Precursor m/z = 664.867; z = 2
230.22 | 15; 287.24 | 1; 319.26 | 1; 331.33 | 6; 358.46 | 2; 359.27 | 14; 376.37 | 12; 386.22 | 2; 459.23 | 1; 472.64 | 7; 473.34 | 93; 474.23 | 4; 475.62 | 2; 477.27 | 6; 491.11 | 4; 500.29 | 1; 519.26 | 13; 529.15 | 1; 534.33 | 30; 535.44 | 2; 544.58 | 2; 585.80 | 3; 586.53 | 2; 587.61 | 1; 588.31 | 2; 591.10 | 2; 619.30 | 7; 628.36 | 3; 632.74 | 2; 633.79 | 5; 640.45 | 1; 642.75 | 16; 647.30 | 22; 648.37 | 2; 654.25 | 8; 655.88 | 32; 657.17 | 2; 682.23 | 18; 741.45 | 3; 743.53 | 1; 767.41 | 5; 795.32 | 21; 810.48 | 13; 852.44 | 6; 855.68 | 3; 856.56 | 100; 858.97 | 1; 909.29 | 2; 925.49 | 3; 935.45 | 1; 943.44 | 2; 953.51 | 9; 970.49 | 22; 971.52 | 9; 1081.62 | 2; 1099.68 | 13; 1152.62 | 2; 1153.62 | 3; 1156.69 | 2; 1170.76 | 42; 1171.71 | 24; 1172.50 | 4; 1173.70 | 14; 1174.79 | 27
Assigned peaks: y1 at 376.37, y2 at 477.27, y3 at 534.33, y4 at 647.30, y5 at 810.48, y6 at 970.49, b1 at 359.27, b2 at 519.26, b3 at 682.23, b4 at 795.32, b5 at 852.44, b6 at 953.51, a1 at 331.33, a2 at 491.11, a3 at 654.25, a4 at 767.41, a6 at 925.49, parent-H2O²⁺ at 655.88, y3+i at 535.44, y4+i at 648.37, y6+i at 971.52
ID: [TMT6plex]-EC[Carbamidomethyl]YLGTK[TMT6plex] (prob. 0.99)
Formula: C53[13C]8H99N11[15N]2O17S | Calculated mass: 1327.7212 Da | Share of listed intensity explained: 37% | Source protein: EGF-like domain-containing protein (PAPYR_5067, A0ABQ8UM10) | Position in protein: 360-366 | Species: Paratrimastix pyriformis | Measured neutral mass: 1327.719 Da

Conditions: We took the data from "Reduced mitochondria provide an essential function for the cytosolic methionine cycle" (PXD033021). The material is from Paratrimastix pyriformis. Sample details: material: cells; tmt channels: differential centrifugation subcellular fractions (LOPIT). The proteins were cleaved with trypsin. Instrument = Orbitrap Fusion; fragmentation = CID. The fragment scans are low resolution (about ±0.5 m/z).